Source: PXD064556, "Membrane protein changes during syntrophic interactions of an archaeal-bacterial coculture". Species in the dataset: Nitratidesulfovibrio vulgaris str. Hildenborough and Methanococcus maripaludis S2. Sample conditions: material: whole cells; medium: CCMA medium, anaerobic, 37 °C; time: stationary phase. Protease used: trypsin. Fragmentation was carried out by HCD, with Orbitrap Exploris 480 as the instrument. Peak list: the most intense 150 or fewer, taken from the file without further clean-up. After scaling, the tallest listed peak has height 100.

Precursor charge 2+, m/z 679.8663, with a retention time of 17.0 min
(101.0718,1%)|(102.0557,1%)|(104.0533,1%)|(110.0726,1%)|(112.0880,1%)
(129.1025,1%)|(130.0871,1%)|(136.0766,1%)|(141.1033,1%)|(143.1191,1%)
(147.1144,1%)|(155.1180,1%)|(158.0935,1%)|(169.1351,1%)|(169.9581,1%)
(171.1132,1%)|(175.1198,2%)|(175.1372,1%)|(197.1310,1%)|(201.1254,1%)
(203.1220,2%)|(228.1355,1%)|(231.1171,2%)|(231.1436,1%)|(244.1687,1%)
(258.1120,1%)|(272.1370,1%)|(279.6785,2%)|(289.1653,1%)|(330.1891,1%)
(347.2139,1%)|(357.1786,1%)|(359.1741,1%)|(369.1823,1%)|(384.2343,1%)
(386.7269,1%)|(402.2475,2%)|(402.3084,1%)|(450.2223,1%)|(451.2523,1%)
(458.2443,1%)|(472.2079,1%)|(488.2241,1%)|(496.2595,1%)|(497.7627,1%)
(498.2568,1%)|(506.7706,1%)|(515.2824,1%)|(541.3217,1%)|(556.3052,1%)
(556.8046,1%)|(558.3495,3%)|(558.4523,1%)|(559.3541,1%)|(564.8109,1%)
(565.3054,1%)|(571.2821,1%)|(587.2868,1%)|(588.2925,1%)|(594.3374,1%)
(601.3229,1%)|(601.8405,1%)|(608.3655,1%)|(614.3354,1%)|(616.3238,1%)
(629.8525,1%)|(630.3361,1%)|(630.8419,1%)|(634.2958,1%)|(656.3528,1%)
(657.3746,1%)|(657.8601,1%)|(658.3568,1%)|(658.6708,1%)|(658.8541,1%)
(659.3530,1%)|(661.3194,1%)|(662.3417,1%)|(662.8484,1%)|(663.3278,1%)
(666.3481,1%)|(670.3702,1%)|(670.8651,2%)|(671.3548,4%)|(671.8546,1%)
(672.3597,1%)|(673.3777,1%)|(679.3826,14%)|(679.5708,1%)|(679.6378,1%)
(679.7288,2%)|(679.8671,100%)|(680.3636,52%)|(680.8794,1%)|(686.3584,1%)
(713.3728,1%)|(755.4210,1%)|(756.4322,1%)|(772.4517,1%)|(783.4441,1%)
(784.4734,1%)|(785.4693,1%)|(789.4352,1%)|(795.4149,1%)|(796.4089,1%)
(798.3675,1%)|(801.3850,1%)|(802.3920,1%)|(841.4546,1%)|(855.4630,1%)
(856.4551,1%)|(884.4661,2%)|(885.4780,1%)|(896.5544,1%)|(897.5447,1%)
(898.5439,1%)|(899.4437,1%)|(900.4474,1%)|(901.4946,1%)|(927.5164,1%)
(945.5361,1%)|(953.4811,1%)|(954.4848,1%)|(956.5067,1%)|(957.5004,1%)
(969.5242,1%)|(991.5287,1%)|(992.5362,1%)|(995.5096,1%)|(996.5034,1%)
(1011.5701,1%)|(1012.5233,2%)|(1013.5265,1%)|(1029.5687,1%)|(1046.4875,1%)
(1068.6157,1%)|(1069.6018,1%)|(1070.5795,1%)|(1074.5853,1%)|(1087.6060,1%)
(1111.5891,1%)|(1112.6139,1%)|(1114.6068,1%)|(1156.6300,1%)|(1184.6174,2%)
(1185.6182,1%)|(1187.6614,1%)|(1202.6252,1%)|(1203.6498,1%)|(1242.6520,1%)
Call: VMVQEVDRLNR
Confidence: 99%
Modified residues: none
Formula: C56H99N19O18S
Calculated mass: 1357.7136 Da
Precursor error: +3.3 ppm
Share of listed intensity explained: 82%
Backbone bonds with an ion: 10 of 10
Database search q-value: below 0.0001
Precursor neutral mass: 1357.718 Da
Order not shown by the fragments: none
Explained peaks: imm Q (101.0718), imm E (102.0557), imm M (104.0533), imm R-NH3 (112.0880), y1-NH3 (158.0935), y1 (175.1198), a2 (203.1220), internal VQ (228.1355), b2 (231.1171), internal QE (258.1120), y2-NH3 (272.1370), y2 (289.1653), b3 (330.1891), internal VQE (357.1786), internal MVQ (359.1741), y6++ (386.7269), y3 (402.2475), y7++ (451.2523), b4 (458.2443), internal QEVD (472.2079), internal MVQE (488.2241), y8-NH3++ (506.7706), y8++ (515.2824), y4-NH3 (541.3217), y9-NH3++ (556.3052), y9-NH3++ isotope (556.8046), y4 (558.3495), y4 isotope (559.3541), y9++ (564.8109), b5 (587.2868), b5 isotope (588.2925), y10++ (630.3361), y10++ isotope (630.8419), y5-NH3 (656.3528), precursor-H2O++ (670.8651), precursor-NH3++ (671.3548), precursor-NH3++ isotope (671.8546), precursor-NH3++ 2nd isotope (672.3597), y5 (673.3777), precursor++ (679.8671), precursor++ isotope (680.3636), b6 (686.3584), y6-NH3 (755.4210), y6 (772.4517), b7 (801.3850), b7 isotope (802.3920), y7-NH3 (884.4661), y7 (901.4946), b8 (957.5004), y8-NH3 (1012.5233), y8-NH3 isotope (1013.5265), y8 (1029.5687), b9 (1070.5795), y9-NH3 (1111.5891), b10 (1184.6174), b10 isotope (1185.6182), y10-NH3 (1242.6520)